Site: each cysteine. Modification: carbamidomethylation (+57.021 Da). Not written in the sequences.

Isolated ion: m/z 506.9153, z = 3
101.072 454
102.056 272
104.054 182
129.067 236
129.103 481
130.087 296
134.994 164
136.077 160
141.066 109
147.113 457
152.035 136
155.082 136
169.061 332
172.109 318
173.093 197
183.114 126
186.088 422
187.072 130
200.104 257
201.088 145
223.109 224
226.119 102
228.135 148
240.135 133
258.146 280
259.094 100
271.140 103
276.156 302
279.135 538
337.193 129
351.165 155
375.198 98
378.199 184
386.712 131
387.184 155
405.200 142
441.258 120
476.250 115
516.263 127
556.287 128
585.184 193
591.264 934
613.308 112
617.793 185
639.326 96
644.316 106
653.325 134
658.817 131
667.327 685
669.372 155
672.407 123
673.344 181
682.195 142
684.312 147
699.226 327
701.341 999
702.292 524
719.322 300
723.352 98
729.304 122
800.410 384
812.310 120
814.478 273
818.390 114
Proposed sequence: GQVRMEVQGEEEK
Conf.: very strong, 99%
Formula: C61H103N19O24S
Precursor error: +6.4 ppm
From protein: Peroxisomal membrane protein PEX14 (PEX14, O75381)
Location: 307-319
Organism: Homo sapiens
Observed mass: 1517.724 Da
Order taken from the database: G1-Q2, M5-E6, G9-E10
Matched peaks: 147.113 (y_1), 276.156 (y_2), 405.200 (y_3), 591.264 (y_5), 719.322 (y_6), 818.390 (y_7), 617.793 (y_10^2), 667.327 (y_11^2), 186.088 (b_2), 441.258 (b_4), 701.341 (b_6), 800.410 (b_7), 129.103 (y_1-H2O), 130.087 (y_1-NH3), 258.146 (y_2-H2O), 387.184 (y_3-H2O), 702.292 (y_6-NH3), 658.817 (y_11-NH3^2), 169.061 (b_2-NH3), 684.312 (b_6-NH3), 673.344 (a_6), 187.072 (GE internal), 228.135 (QV internal), 259.094 (EE internal), 516.263 (VRME internal), 101.072 (Q immonium), 102.056 (E immonium), 104.054 (M immonium)

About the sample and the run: The sample was sourced from Homo sapiens. Sample conditions: method: Q Exactive, LC-MS/MS. Protein digestion was performed with trypsin. Fragmentation: HCD.